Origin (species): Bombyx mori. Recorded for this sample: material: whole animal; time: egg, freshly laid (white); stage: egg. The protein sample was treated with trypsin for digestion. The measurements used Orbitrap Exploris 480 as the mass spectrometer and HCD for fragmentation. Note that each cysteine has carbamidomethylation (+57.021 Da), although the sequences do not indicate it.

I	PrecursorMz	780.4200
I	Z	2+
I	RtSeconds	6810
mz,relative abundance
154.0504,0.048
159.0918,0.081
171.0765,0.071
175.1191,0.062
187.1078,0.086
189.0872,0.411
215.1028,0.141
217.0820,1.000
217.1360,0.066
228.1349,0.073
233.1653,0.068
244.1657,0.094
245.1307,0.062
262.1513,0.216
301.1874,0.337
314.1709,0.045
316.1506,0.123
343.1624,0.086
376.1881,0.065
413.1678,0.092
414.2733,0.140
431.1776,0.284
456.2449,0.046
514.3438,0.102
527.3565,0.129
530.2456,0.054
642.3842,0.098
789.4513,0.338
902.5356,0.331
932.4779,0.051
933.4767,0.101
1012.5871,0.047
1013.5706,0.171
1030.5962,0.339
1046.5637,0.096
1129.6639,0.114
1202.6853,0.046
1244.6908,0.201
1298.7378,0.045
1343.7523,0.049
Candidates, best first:
  SEVDVQIFDLLGPK (prob. 0.99)
Modifications: none
Formula: C71H114N16O23
Monoisotopic mass: 1558.8243 Da
Mass error: +0.8 ppm
Matched intensity: 81%
Bonds covered: 11 of 13
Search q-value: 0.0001
Source protein: Probable glutamine--tRNA ligase (A0A8R2R210)
Position in protein: 167-180
Organism: Bombyx mori
Measured neutral mass: 1558.825 Da
Peak annotations:
* 187.1078 = internal VD-CO
* 189.0872 = a2+
* 215.1028 = internal VD
* 217.0820 = b2+
* 228.1349 = internal VQ
* 244.1657 = y2+
* 301.1874 = y3+
* 314.1709 = internal VDV
* 316.1506 = b3+
* 343.1624 = internal DVQ
* 376.1881 = internal IFD
* 413.1678 = b4-H2O+
* 414.2733 = y4+
* 431.1776 = b4+
* 456.2449 = internal DVQI
* 527.3565 = y5+
* 530.2456 = b5+
* 642.3842 = y6+
* 789.4513 = y7+
* 902.5356 = y8+
* 1012.5871 = y9-H2O+
* 1013.5706 = y9-NH3+
* 1030.5962 = y9+
* 1129.6639 = y10+
* 1244.6908 = y11+
* 1343.7523 = y12+